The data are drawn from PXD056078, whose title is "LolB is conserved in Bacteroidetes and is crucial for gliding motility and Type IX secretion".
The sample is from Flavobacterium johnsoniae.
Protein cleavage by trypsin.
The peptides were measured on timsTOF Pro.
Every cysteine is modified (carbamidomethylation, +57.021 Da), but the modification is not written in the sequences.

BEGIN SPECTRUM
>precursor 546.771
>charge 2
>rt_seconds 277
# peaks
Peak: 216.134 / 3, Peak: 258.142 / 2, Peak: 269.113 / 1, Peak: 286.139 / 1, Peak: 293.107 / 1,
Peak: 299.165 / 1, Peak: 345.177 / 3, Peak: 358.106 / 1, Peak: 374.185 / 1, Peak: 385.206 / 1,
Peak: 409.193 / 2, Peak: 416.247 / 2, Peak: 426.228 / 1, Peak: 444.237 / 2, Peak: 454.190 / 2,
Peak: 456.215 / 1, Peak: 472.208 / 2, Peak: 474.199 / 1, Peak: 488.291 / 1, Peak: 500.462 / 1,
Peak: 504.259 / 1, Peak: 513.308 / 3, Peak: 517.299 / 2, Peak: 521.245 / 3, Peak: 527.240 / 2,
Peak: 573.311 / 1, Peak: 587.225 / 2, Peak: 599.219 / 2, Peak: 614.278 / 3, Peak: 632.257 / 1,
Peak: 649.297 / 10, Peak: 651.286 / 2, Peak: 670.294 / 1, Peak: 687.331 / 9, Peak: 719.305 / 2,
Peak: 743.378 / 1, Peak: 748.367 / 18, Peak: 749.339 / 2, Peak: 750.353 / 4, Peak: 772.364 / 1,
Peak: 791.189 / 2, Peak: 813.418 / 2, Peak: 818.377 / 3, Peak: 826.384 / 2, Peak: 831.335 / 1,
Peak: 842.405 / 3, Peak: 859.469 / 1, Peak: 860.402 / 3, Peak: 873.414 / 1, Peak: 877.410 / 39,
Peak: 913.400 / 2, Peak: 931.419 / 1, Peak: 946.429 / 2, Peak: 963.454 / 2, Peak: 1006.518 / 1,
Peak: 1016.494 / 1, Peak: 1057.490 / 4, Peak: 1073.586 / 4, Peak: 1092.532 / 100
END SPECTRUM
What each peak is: 216.134: b2; 258.142: y2-NH3; 345.177: b3; 474.199: internal VQDM; 649.297: y5; 687.331: b6; 748.367: y6; 818.377: b7; 877.410: y7; 946.429: b8; 1092.532: precursor
Top candidate: SKEVQDMQK
Match confidence: 0.99
PTMs: none | Monoisotopic mass: 1091.5281 Da | Bond coverage: 6 of 8 | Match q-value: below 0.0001 | Neutral mass: 1091.527 Da